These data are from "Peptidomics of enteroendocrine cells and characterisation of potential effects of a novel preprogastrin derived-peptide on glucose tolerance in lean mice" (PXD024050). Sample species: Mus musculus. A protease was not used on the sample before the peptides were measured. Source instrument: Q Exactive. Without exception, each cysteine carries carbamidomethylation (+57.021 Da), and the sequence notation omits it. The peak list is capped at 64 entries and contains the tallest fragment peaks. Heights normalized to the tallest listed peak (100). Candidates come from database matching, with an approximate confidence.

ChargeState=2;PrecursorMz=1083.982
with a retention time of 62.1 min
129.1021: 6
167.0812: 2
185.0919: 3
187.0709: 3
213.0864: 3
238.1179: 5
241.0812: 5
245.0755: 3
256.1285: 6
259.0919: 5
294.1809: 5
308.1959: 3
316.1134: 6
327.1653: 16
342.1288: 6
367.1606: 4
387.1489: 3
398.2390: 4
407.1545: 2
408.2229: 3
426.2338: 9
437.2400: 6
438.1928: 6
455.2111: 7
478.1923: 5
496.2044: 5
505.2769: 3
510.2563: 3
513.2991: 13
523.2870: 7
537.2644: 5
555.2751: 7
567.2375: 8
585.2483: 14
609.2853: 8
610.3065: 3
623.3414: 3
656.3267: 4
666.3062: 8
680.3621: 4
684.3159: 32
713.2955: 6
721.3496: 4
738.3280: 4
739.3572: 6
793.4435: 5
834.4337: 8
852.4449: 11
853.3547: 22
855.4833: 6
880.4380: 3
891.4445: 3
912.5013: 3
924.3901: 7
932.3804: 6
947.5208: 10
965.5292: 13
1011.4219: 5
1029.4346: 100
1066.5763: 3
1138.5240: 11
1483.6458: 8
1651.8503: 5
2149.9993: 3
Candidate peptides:
  EEPSAAVPDEIPPLEGDEDAS: highly likely, 90%
PTMs: none
Elemental formula: C91H139N21O40
Explained intensity: 60%
Bond coverage: 5 of 20
Source protein: Heat shock protein HSP 90-beta (Hsp90ab1, P11499)
Position in protein: 698-718
Species: Mus musculus
Measured neutral mass: 2165.949 Da
Annotation: 167.08 = internal-PS-H2O | 185.09 = internal-PS | 187.07 = internal-EG | 213.09 = internal-PD | 238.12 = internal-PSA-H2O | 241.08 = b2-H2O | 245.08 = internal-DE | 256.13 = internal-PSA | 259.09 = b2 | 308.20 = internal-IPP | 316.11 = internal-EDA | 327.17 = internal-PSAA | 342.13 = internal-PDE | 426.23 = internal-PSAAV | 437.24 = internal-EIPP | 455.21 = internal-PDEI | 496.20 = b5-H2O | 523.29 = internal-PSAAVP | 567.24 = b6-H2O | 585.25 = b6 | 609.29 = internal-PPLEGD | 656.33 = a7 | 666.31 = b7-H2O | 684.32 = b7 | 932.38 = y9 | 1011.42 = y10-H2O | 1029.43 = y10 | 1138.52 = b11 | 1483.65 = y14